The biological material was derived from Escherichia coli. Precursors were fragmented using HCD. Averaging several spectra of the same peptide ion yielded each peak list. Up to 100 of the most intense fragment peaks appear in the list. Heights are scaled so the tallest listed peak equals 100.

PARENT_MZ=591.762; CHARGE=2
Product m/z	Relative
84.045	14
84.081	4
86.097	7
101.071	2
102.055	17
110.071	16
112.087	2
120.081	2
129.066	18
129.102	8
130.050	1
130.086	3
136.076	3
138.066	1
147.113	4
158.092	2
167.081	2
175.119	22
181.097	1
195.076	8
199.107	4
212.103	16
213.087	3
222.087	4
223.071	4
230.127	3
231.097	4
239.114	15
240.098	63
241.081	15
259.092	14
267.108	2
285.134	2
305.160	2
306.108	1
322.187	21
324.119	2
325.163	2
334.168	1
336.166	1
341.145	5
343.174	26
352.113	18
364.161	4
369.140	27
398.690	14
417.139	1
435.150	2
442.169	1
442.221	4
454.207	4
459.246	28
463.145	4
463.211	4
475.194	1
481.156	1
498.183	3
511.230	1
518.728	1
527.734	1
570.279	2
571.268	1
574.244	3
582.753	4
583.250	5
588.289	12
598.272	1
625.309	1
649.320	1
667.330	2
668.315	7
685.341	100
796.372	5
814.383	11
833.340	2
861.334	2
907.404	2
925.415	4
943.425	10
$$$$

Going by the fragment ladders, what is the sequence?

The precursor is at m/z 591.762, its charge is 2+, and its neutral mass is 1181.509 Da.

The y series is read from the C-terminus and starts from water plus a proton (19.018):
y1 175.119: +156.101 = R
y2 322.187: +147.068 = F
y3 459.246: +137.059 = H
y4 588.289: +129.043 = E
y5 685.341: +97.052 = P
y6 814.383: +129.042 = E
y7 943.425: +129.042 = E
From the final y ion to the whole peptide (MH+): 239.09 = residues not identified by this step

The b ions, taken from the N-terminus, build up from a proton (1.007):
b ion 240.098: +239.091 = residues not identified by this step
b ion 369.140: +129.042 = E
b ion 498.183: +129.043 = E
b ion 861.334: +363.151 = residues not identified by this step
What remains between the final b ion and the whole peptide (MH+, less water)? 303.17 = a gap (could be F + R, in either order)

These singly charged ions give only part of the sequence: [239.091]EEPEHFR.

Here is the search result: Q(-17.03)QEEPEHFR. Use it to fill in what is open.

239.091 = Q(-17.03)Q (calculated 239.091)
The whole peptide comes to 1181.510 Da, against 1181.509 measured.

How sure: confident, 99%
Ions assigned:
* 175.119 = y1 +R
* 322.187 = y2 +F
* 459.246 = y3 +H
* 588.289 = y4 +E
* 685.341 = y5 +P
* 343.174 = y5(2+)
* 814.383 = y6 +E
* 943.425 = y7 +E
* 240.098 = b2 +Q(-17.03)Q
* 369.140 = b3 +E
* 498.183 = b4 +E
* 861.334 = b7 +PEH
* 158.092 = y1-NH3
* 305.160 = y2-NH3
* 442.221 = y3-NH3
* 570.279 = y4-H2O
* 667.330 = y5-H2O
* 668.315 = y5-NH3
* 334.168 = y5-H2O(2+)
* 796.372 = y6-H2O
* 398.690 = y6-H2O(2+)
* 925.415 = y7-H2O
* 463.211 = y7-H2O(2+)
* 527.734 = y8-NH3(2+)
* 222.087 = b2-H2O
* 223.071 = b2-NH3
* 352.113 = b3-NH3
* 481.156 = b4-NH3
* 84.045 = a1
* 212.103 = a2
* 341.145 = a3
* 833.340 = a7
* 582.753 = precursor-H2O(2+)
* 583.250 = precursor-NH3(2+)
* 231.097 = int(EE-CO)
* 239.114 = int(EH-CO)
* 241.081 = int(EE-H2O)
* 259.092 = int(EE)
* 267.108 = int(EH)
* 285.134 = int(HF)
* 364.161 = int(PEH)
* 511.230 = int(PEHF)
* 101.071 = immonium Q
* 102.055 = immonium E
* 110.071 = immonium H
* 112.087 = immonium R-NH3
* 120.081 = immonium F